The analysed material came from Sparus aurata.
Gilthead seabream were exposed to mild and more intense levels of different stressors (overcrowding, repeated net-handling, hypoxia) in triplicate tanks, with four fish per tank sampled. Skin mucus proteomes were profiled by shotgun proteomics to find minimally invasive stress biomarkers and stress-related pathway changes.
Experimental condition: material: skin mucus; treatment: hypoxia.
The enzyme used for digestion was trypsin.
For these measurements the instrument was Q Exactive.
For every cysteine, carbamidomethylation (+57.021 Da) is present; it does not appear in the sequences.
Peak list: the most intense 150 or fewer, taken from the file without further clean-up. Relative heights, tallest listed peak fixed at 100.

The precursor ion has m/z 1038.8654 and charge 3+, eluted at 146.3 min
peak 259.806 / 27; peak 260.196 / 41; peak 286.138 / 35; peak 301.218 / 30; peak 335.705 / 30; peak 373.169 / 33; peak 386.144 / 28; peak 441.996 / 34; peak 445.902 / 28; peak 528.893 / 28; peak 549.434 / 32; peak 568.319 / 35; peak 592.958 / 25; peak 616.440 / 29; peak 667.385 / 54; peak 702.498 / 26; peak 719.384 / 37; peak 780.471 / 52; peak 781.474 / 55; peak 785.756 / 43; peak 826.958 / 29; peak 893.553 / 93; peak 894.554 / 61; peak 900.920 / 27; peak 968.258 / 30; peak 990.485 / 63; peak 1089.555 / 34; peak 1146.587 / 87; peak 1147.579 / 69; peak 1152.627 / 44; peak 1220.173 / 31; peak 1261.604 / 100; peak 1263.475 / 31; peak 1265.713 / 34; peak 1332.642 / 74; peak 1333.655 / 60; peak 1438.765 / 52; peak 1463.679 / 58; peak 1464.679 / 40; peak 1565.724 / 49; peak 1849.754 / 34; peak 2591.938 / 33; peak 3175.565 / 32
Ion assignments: y(2)+ at 260.196; y(8)+ at 990.485; y(9)+ at 1089.555; y(10)+ at 1146.587; y(11)+ at 1261.604; y(12)+ at 1332.642; y(13)+ at 1463.679; b(5)+ at 568.319; b(6)+ at 667.385; b(7)+ at 780.471; b(8)+ at 893.553; b(11)+ at 1152.627; b(12)+ at 1265.713; b(14)++ at 719.384; LGD internal at 286.138; LGDS internal at 373.169; b(8)+ M+1 at 894.554; y(12)+ M+1 at 1333.655; y(13)+ M+1 at 1464.679
Proposed sequence: TRPNVVLLGDSLGDLTMADGVQDMENILK [99%]
Modifications: none; Matched intensity: 55%; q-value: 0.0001; Protein's organism: Sparus aurata; Order taken from the database: T1-V5, G9-S11, G13-D14, L15-T16, Q22-I27, L28-K29